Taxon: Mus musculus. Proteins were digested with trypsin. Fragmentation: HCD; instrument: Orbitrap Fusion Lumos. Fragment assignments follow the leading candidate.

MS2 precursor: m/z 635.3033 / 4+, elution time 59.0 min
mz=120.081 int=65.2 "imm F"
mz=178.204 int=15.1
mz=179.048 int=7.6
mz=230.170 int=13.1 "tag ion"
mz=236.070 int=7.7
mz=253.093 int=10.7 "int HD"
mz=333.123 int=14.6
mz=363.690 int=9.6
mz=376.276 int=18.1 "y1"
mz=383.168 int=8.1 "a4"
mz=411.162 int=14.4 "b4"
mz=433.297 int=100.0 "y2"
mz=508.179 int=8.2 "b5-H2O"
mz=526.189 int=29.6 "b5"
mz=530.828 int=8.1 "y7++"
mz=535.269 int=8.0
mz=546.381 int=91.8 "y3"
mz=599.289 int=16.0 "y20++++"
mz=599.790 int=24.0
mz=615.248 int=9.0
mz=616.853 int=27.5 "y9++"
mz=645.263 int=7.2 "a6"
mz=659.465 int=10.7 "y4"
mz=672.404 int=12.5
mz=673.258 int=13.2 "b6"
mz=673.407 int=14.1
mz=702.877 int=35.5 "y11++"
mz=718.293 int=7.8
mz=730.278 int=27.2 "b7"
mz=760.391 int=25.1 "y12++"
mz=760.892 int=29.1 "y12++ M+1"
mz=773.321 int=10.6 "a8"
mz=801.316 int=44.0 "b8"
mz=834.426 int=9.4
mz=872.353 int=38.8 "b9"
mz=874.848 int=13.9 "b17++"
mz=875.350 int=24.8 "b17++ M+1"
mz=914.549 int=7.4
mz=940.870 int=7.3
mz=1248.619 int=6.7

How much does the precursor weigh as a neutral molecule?
2537.184 Da, which is the difference m/z − 1.00728 multiplied by 4.

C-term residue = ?
It is lysine (K).

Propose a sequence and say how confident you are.
SGEHDFGAAFDGDGDRNMILGK[TMT6plex]
Confidence: firm
Alternatives: none